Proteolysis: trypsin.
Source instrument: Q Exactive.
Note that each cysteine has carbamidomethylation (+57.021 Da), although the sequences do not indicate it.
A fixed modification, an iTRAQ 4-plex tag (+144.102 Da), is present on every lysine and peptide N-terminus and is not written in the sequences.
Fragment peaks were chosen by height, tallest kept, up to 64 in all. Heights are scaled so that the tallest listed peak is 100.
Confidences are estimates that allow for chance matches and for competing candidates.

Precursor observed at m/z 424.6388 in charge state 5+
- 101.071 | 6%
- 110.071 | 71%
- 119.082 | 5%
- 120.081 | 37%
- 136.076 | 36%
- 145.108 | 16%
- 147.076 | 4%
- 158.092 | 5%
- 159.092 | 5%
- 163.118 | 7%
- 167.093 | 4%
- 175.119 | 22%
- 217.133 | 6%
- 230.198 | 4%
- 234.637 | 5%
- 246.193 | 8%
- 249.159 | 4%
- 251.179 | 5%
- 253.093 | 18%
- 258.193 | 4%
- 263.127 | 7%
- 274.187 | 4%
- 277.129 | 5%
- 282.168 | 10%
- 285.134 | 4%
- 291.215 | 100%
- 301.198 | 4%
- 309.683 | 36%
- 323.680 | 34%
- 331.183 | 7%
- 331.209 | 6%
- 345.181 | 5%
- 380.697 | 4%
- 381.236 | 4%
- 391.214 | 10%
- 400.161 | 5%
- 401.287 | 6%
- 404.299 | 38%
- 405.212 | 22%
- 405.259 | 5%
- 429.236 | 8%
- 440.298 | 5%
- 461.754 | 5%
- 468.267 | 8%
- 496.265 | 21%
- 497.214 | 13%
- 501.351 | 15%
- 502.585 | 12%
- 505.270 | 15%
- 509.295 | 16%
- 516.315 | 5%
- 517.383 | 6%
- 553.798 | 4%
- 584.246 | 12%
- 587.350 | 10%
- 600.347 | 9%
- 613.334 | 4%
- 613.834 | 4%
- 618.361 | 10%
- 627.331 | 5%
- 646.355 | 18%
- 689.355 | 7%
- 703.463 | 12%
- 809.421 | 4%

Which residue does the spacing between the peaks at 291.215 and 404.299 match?
The separation is 113.084, consistent with leucine or isoleucine (L/I) at residue mass 113.084.

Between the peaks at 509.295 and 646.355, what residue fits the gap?
The spacing comes out at 137.060. That corresponds to histidine (H), residue mass 137.059.

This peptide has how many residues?
It contains 16 residues.

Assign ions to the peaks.
y1 at 291.215, y2 at 404.299, y3 at 501.351, y3^2 at 251.179, y15^3 at 613.334, b1 at 282.168, b2 at 381.236, b4 at 509.295, b5 at 646.355, b5^2 at 323.680, b6 at 809.421, b6^2 at 405.212, b7^2 at 461.754, b8^2 at 505.270, b9^2 at 553.798, b10^2 at 627.331, b12^3 at 502.585, y1-17 at 274.187, b8-18^2 at 496.265, a5 at 618.361, int(HD) at 253.093, int(FH) at 285.134, int(FHD) at 400.161, int(PFHD) at 497.214, Imm-H at 110.071, Imm-F at 120.081, Imm-Y at 136.076, cleaved tag at 145.108

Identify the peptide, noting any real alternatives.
{"HVAGHYISPFHDIPLK": "99%"}

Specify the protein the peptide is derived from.
Inorganic pyrophosphatase 2, mitochondrial (Ppa2, Q91VM9), residues 49 to 64.

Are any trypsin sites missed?
No site was missed.

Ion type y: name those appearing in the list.
y1, y2, y3 and y15.

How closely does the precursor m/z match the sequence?
From the calculated m/z, 424.6396, an error of -2.0 ppm follows.